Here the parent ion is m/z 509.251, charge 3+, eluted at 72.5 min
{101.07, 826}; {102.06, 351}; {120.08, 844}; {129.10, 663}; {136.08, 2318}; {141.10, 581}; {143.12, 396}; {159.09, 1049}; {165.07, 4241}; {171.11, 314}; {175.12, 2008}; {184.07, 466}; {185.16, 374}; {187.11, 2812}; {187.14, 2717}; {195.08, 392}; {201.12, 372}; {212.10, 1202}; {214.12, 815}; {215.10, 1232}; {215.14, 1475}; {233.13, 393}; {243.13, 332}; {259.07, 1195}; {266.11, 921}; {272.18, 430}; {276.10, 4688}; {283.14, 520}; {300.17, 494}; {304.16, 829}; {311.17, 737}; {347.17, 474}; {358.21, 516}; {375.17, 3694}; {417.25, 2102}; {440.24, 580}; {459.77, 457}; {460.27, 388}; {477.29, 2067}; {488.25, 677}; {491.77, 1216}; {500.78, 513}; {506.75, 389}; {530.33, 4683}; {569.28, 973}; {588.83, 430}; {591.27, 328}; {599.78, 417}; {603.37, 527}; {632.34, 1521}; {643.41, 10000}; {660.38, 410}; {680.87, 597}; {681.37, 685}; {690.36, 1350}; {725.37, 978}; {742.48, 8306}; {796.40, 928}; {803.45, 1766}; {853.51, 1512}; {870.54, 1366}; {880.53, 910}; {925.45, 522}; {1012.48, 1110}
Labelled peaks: imm. E 102.06; imm. W 159.09; y1 175.12; a2 187.11; b2 215.10; y4 440.24; y10++ 506.75; y5 569.28; y11-NH3++ 591.27; y11++ 599.78; y7 725.37; y8 796.40; y9 925.45; y10 1012.48
Proposed peptide: DVIWSEAGVEGAHR 0.99
Modified residues: none | Molecular formula: C66H100N20O22 | Bond coverage: 9 of 13 | Measured neutral mass: 1524.731 Da | Order not shown by the fragments: D1-V2, G8-V9, G11-H13
Probably mixed in: M(ox)QVILLER (2+), giving b2 276.10; b3 375.17; y3 417.25; b4 488.25; y4 530.33; y5 643.41; y6 742.48; y7 870.54

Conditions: The digest was prepared with trypsin. Instrument: Orbitrap Exploris 480; fragmentation: HCD.